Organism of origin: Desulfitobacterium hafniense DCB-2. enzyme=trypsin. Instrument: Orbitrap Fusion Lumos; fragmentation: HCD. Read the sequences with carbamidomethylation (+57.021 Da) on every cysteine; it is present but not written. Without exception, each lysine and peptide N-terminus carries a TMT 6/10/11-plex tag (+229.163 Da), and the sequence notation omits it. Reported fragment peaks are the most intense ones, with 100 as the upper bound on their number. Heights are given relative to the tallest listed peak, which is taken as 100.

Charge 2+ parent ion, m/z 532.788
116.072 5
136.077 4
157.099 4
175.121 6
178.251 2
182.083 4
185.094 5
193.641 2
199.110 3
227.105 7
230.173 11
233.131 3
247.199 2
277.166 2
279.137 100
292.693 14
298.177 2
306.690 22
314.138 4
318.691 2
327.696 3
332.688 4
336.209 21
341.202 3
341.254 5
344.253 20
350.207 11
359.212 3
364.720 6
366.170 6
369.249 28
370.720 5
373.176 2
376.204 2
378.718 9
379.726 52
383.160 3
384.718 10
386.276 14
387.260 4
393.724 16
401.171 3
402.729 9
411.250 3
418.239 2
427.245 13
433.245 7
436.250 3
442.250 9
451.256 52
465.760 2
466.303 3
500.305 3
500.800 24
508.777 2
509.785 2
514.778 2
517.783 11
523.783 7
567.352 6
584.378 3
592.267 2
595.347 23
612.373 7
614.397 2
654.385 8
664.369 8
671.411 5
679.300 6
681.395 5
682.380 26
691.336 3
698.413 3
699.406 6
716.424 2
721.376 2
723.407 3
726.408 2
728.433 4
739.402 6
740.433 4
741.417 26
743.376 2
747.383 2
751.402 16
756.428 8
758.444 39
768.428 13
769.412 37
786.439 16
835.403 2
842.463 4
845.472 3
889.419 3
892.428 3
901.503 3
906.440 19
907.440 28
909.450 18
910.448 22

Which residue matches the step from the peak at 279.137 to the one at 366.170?
Gap: 87.033 | Match: serine (S) | Residue mass: 87.032

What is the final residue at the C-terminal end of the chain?
Y, that is, tyrosine.

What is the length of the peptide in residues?
Number of residues: 7.

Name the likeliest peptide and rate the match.
RPESSPY, high, 90%

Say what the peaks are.
y2: 279.137
a5: 758.444
b5-NH3: 769.412
b4-NH3: 682.380
b3-NH3: 595.347
b5^2+: 393.724
b5: 786.439
b1: 386.276
b5-H2O: 768.428
tag ion: 230.173
b4^2+: 350.207
b5-H2O^2+: 384.718
b6^2+: 442.250
b3: 612.373
b6-H2O^2+: 433.245
precursor-H2O^2+: 523.783
y3: 366.170
y6: 679.300
b4: 699.406
a4: 671.411
b4-H2O: 681.395
imm. Y: 136.077
y1: 182.083
int(PES): 314.138
int(PESS): 401.171
a3: 584.378
b4-H2O^2+: 341.202
b2-NH3: 466.303

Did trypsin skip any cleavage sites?
No, none.

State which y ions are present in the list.
y1, y2, y3 and y6.

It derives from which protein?
Radical SAM domain protein (Dhaf_4919, B8G0H7), residues 262 to 268.

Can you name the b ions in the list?
b1, b3, b4, b5 and b6.